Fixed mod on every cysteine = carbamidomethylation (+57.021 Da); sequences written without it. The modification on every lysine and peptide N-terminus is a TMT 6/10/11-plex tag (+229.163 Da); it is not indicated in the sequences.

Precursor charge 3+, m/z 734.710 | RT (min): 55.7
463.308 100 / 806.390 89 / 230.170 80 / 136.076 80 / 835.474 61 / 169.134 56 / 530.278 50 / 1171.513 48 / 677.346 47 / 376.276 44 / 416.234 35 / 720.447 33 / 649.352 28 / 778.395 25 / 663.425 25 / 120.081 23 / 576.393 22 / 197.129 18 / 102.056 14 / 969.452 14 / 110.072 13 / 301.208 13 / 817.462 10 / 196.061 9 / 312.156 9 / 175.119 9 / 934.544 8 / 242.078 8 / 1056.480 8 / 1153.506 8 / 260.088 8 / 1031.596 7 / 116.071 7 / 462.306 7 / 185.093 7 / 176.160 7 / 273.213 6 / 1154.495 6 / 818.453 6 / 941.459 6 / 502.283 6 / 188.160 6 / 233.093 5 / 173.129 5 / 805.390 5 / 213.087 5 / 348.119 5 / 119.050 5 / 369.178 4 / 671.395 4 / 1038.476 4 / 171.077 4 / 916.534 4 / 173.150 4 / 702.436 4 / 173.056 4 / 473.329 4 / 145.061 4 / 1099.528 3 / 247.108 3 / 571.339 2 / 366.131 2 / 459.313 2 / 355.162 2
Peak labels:
- y1 +K, 376.276
- y2 +S, 463.308
- y3 +I, 576.393
- y4 +S, 663.425
- y5 +G, 720.447
- y6 +D, 835.474
- y7 +V, 934.544
- y8 +P, 1031.596
- b1 +A, 301.208
- b2 +D, 416.234
- b3 +N, 530.278
- b4 +F, 677.346
- b5 +E, 806.390
- b6 +Y, 969.452
- b7 +S, 1056.480
- b8 +D, 1171.513
- y5-H2O, 702.436
- y6-H2O, 817.462
- y6-NH3, 818.453
- y7-H2O, 916.534
- b7-H2O, 1038.476
- b8-H2O, 1153.506
- b8-NH3, 1154.495
- a1, 273.213
- a3, 502.283
- a4, 649.352
- a5, 778.395
- a6, 941.459
- int(GS), 145.061
- int(PV-CO), 169.134
- int(DG), 173.056
- int(DP-CO), 185.093
- int(PV), 197.129
- int(DP), 213.087
- int(DGS-H2O), 242.078
- int(DGS), 260.088
- int(DPV), 312.156
- int(YSD-H2O), 348.119
- int(YSD), 366.131
- int(PVDG), 369.178
- E immonium, 102.056
- F immonium, 120.081
- Y immonium, 136.076
- intact tag, 230.170
Matches:
1. ADNFEYSDPVDGSISK, 99%
Elemental formula: C91[13C]8H150N20[15N]2O34

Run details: Biological source: Mus musculus. Conditions of this sample: material: skeletal muscle. Digestion was done with trypsin. The experiment used Q Exactive HF as its mass spectrometer.